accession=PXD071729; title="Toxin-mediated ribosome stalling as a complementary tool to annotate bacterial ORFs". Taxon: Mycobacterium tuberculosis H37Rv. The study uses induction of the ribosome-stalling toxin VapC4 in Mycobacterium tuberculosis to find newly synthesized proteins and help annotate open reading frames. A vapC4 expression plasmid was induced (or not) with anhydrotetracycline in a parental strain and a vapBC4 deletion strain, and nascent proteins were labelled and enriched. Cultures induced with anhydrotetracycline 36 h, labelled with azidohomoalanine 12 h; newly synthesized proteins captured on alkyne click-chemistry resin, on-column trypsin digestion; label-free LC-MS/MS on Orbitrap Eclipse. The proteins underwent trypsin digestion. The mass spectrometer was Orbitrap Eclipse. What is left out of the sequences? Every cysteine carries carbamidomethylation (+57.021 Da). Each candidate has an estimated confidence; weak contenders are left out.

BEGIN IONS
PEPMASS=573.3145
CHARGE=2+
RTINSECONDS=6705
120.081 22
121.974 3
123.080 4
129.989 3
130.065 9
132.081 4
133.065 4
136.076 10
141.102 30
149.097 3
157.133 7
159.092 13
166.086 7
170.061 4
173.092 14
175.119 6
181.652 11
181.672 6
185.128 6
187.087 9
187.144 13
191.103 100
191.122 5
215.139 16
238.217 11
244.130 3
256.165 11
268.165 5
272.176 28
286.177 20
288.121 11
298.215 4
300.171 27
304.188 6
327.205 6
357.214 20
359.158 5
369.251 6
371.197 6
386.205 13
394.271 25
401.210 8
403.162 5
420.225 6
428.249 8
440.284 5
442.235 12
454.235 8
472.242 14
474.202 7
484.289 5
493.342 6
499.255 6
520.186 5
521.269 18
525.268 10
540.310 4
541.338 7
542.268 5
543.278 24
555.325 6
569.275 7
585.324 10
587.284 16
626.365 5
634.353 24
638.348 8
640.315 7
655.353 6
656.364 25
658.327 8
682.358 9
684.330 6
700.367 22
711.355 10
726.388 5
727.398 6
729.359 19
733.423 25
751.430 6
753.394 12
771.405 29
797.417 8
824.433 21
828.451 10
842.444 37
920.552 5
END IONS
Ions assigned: y2 191.103 | b8 842.444 | b7 771.405 | a2 272.176 | b2 300.171 | b6 700.367 | b8-H2O 824.433 | y4-H2O 357.214 | y3-H2O 286.177 | internal-LT 215.139 | b5 587.284 | y2-H2O 173.092 | immonium W 159.092 | internal-LT-CO 187.144 | b7-H2O 753.394 | internal-TDA 288.121 | internal-ALA 256.165 | y9-H2O 828.451 | b6-H2O 682.358 | y5-H2O 428.249 | internal-AL-CO 157.133 | b5-H2O 569.275 | y6-H2O 541.338 | internal-WTDA 474.202 | internal-AL 185.128 | y3 304.188 | internal-LAAL 369.251 | y8-H2O 727.398 | internal-ALAA 327.205 | internal-WTD 403.162
Leading candidate: LWTDALAALTA 99%
Chemical formula: C53H84N12O16
Calculated mass: 1144.6128 Da
Error: +1.4 ppm
Explained intensity: 49%
Backbone bonds with an ion: 6 of 10
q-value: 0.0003
Order taken from the database: L1-W2, T3-A5, T10-A11